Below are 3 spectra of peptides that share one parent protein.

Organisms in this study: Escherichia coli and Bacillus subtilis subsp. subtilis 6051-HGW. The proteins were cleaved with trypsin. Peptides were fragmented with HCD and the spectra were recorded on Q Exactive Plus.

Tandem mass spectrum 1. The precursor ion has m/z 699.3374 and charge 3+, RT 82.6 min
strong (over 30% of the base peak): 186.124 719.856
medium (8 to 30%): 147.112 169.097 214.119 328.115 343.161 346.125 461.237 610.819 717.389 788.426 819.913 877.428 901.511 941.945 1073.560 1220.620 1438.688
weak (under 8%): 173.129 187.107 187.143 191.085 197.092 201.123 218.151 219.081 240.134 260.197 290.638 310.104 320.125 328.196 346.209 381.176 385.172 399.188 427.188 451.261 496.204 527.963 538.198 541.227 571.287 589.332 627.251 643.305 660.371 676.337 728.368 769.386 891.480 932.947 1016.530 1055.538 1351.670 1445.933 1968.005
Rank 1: NVEDTVSMFGDIAGAKDQAK [very strong]
What each peak is: {"a2": 186.124, "y14^2": 719.856, "y11": 1073.560, "y8": 788.426, "y18^2": 941.945, "b2": 214.119, "y7": 717.389, "y12": 1220.620, "y14": 1438.688, "internal VS-H2O": 169.097, "y9": 901.511, "y12^2": 610.819, "internal EDT-H2O": 328.115, "internal EDT": 346.125, "b3": 343.161, "y17^2": 877.428, "y16^2": 819.913, "y1": 147.112, "y4": 461.237, "y5": 589.332, "internal FGD": 320.125, "y13^2": 676.337, "y15^2": 769.386, "y13": 1351.670, "y2-NH3": 201.123, "y10": 1016.530, "y2": 218.151, "y18-H2O^2": 932.947, "y3-H2O": 328.196, "internal SM-CO": 191.085, "y6": 660.371, "b5-H2O": 541.227, "y11-H2O": 1055.538, "y9^2": 451.261, "internal VS": 187.107, "y3": 346.209, "b2-NH3": 197.092, "internal SM": 219.081}

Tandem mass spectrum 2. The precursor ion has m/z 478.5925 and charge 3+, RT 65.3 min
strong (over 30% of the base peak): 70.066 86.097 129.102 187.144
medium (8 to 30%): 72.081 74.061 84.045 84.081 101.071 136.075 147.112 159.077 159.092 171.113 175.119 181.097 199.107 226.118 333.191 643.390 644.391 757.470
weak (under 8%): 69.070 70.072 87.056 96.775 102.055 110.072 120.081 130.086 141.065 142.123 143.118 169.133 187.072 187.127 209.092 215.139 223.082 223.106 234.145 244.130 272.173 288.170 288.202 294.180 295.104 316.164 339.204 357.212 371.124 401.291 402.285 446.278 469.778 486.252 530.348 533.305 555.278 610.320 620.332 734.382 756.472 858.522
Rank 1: TLDKLENSSIWK [very strong]
What each peak is: {"a2": 187.144, "imm(L/I)": 86.097, "y1-H2O": 129.102, "y1^2": 74.061, "imm(K-NH3)": 84.081, "imm(W)": 159.092, "imm(E-H2O)": 84.045, "y2": 333.191, "y1": 147.112, "b2": 215.139, "y1-NH3": 130.086, "y10^2": 610.320, "y5": 620.332, "y4": 533.305, "internal LDK": 357.212, "imm(E)": 102.055, "y6": 734.382, "imm(N)": 87.056, "internal DKLE": 486.252, "y2-NH3": 316.164, "y3": 446.278}

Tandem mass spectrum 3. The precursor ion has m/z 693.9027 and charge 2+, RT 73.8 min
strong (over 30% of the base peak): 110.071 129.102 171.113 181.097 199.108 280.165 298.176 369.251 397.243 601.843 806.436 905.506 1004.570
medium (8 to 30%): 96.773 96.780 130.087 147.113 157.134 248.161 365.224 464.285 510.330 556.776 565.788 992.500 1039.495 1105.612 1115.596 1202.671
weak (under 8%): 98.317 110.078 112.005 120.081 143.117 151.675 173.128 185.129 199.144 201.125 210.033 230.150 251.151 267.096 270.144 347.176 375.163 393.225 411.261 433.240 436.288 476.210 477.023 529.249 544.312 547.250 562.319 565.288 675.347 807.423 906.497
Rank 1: IAPTVVIPYNTAK [very strong]
What each peak is: {"y8": 905.506, "y7": 806.436, "internal PTVV": 397.243, "internal PTV": 298.176, "y9": 1004.570, "internal PTV-H2O": 280.165, "y11^2": 601.843, "y1-H2O": 129.102, "internal PTVVI": 510.330, "y1": 147.113, "y10": 1105.612, "a2": 157.134, "b5-H2O": 464.285, "y11": 1202.671, "y1-NH3": 130.087, "b4-H2O": 365.224, "b2": 185.129, "internal PYNTA": 547.250, "y6-H2O": 675.347, "internal PYNT": 476.210, "y4": 433.240, "internal APT": 270.144, "y2-NH3": 201.125, "internal PYN": 375.163, "y10-H2O^2": 544.312, "y6^2": 347.176}

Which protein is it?
Iron(3+)-hydroxamate-binding protein YxeB (yxeB, P54941, Bacillus subtilis).

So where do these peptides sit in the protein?
IAPTVVIPYNTAK (129-141), NVEDTVSMFGDIAGAKDQAK (142-161), TLDKLENSSIWK (264-275).

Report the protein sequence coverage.
14% (45 of 321 residues).